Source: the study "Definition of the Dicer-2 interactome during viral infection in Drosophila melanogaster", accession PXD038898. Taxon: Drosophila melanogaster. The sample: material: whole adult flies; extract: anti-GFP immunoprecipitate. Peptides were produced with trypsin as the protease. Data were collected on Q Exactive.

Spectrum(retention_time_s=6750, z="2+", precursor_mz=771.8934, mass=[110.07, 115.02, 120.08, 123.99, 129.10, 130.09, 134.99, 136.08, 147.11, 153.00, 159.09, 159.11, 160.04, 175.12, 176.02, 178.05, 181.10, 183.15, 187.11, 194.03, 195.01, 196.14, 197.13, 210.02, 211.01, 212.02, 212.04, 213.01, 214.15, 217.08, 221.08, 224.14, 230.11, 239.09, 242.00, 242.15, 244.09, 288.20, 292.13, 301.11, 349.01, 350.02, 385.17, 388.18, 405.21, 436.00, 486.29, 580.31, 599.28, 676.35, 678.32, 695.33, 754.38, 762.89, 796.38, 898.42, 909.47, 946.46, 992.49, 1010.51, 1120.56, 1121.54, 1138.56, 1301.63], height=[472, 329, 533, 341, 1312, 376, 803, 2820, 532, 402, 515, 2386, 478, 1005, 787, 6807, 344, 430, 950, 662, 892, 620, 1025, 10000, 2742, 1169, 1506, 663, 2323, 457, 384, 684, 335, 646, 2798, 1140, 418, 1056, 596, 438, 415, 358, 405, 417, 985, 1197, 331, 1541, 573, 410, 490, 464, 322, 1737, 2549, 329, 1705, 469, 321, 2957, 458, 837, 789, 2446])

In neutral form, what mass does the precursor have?
1541.772 Da. Working: subtract the proton mass 1.00728 from the m/z, then multiply by 2.

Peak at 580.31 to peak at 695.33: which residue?
Gap: 115.02 | Match: aspartate (D) | Residue mass: 115.03

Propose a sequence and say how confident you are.
QLYQTLTDYEIR (0.99)

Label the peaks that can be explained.
* 1010.51 = y8
* 136.08 = Y immonium
* 796.38 = y6
* 1301.63 = y10
* 214.15 = a2
* 762.89 = parent-H2O++
* 909.47 = y7
* 580.31 = y4
* 242.15 = b2
* 288.20 = y2
* 175.12 = y1
* 405.21 = b3
* 1121.54 = y9-NH3
* 1138.56 = y9
* 224.14 = b2-H2O
* 695.33 = y5
* 1120.56 = y9-H2O
* 388.18 = b3-NH3
* 992.49 = y8-H2O

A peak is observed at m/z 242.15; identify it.
m/z 242.15 is b2: the first 2 residues (QL), charge 1+.

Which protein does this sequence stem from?
Casein kinase II subunit alpha (CkIIalpha, P08181), residues 121 to 132.

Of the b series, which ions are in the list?
b2 and b3.